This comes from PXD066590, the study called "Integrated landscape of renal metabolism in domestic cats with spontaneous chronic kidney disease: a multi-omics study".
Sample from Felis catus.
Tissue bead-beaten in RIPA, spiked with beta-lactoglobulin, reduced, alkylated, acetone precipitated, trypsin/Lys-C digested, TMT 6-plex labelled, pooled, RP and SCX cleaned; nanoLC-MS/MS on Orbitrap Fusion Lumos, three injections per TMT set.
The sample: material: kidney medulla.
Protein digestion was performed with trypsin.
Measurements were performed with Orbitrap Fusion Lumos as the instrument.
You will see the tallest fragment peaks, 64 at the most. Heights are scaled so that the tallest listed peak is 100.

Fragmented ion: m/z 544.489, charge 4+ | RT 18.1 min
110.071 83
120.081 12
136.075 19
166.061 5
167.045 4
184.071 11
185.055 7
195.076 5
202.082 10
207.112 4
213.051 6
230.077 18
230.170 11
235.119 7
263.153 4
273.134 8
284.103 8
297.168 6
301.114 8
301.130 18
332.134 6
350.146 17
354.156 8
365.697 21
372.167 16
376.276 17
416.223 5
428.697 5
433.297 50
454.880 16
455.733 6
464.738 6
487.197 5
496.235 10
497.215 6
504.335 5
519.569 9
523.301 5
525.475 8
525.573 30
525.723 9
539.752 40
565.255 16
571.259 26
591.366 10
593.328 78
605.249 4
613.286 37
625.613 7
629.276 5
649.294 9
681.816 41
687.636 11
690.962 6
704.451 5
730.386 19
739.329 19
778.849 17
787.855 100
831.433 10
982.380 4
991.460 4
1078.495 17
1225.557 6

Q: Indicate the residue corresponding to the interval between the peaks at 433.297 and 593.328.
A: A residue mass of 160.031, that of cysteine (C) with carbamidomethylation, matches the observed gap of 160.031.

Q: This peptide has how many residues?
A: Length: 16 residues.

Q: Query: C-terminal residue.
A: That is lysine (K).

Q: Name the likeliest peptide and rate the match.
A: NDAYHPDHFSC[+57.0215]THC[+57.0215]GK[+229.1629] [99%]

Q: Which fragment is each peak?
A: H immonium at 110.071, F immonium at 120.081, Y immonium at 136.075, a2 at 202.082, b2-NH3 at 213.051, b2 at 230.077, intact tag at 230.170, HP internal at 235.119, YH-CO internal at 273.134, y3++ at 297.168, b3 at 301.114, YH internal at 301.130, HPD internal at 350.146, y4++ at 365.697, AYH internal at 372.167, y1 at 376.276, y5++ at 416.223, y2 at 433.297, y9+++ at 454.880, DAYH internal at 487.197, y6++ at 496.235, PDHF internal at 497.215, y11+++ at 525.573, y7++ at 539.752, y12+++ at 571.259, y3 at 593.328, y8++ at 613.286, y13+++ at 625.613, y14+++ at 649.294, y9++ at 681.816, y15+++ at 687.636, y4 at 730.386, y10++ at 739.329, y11-H2O++ at 778.849, y11++ at 787.855, y5 at 831.433, y6 at 991.460, y7 at 1078.495, y8 at 1225.557

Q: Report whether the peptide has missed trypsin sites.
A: Missed cleavages: none.

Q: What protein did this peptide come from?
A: LIM zinc finger domain containing 2 (LIMS2, A0ABI7YP24), residues 282 to 297.